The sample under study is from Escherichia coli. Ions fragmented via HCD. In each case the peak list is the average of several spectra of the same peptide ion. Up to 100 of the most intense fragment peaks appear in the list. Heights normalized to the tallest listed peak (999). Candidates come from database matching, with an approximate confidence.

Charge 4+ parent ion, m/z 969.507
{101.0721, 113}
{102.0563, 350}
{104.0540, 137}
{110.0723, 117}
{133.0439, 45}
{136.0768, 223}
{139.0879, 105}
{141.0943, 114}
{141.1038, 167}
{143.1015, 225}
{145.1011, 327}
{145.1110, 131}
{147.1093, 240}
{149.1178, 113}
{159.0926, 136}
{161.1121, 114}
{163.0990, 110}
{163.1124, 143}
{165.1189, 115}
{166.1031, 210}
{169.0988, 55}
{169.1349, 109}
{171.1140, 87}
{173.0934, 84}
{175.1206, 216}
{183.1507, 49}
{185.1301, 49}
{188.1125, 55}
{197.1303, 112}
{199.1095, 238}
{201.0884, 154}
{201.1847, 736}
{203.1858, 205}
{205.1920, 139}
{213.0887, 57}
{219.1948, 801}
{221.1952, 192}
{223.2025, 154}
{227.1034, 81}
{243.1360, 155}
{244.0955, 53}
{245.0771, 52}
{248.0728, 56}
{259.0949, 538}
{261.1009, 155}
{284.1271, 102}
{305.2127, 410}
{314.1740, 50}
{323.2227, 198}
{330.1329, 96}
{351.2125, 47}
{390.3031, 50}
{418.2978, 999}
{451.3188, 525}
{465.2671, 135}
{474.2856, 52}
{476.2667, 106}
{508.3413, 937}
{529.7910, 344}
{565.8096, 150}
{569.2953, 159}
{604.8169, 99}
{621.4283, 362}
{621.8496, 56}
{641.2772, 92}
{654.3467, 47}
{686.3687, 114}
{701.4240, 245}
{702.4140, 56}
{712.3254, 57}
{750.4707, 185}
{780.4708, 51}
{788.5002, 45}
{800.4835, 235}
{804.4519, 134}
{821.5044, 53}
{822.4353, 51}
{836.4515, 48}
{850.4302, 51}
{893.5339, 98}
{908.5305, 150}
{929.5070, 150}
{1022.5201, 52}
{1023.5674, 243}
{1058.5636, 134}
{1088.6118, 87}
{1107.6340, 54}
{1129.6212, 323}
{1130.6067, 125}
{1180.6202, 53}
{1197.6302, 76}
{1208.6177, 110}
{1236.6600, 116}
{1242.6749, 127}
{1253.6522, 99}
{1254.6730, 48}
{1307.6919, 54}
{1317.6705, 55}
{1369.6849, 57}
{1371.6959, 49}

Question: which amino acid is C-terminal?
The residue is lysine (K).

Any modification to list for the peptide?
Yes, it carries an iTRAQ 8-plex tag on the N-terminus, an iTRAQ 8-plex tag on K15, carbamidomethylation on C19 and an iTRAQ 8-plex tag on K27.

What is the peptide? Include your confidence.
{"(+304.21)-LPDAVEEAIEAEMEK(+304.21)EISC(+57.02)VDSAELGK(+304.21)": "99%"}

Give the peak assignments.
{"451.3188": "y1", "508.3413": "y2", "621.4283": "y3", "750.4707": "y4", "821.5044": "y5", "908.5305": "y6", "1023.5674": "y7", "1369.6849": "y10", "418.2978": "b1", "701.4240": "b4", "800.4835": "b5", "929.5070": "b6", "1058.5636": "b7", "1129.6212": "b8", "1242.6749": "b9", "1371.6959": "b10", "1253.6522": "b17^2", "804.4519": "y5-17", "1208.6177": "y16-17^2", "390.3031": "a1", "284.1271": "int. PDA", "314.1740": "int. EAI", "330.1329": "int. EEA", "641.2772": "int. PDAVEE", "822.4353": "int. EMEK(+304.21)", "102.0563": "imm E", "104.0540": "imm M", "133.0439": "imm C(cam)", "305.2127": "tag ion", "1130.6067": "b8 iso1"}

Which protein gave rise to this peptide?
Phosphoglucosamine mutase (glmM, P31120), residues 121 to 147.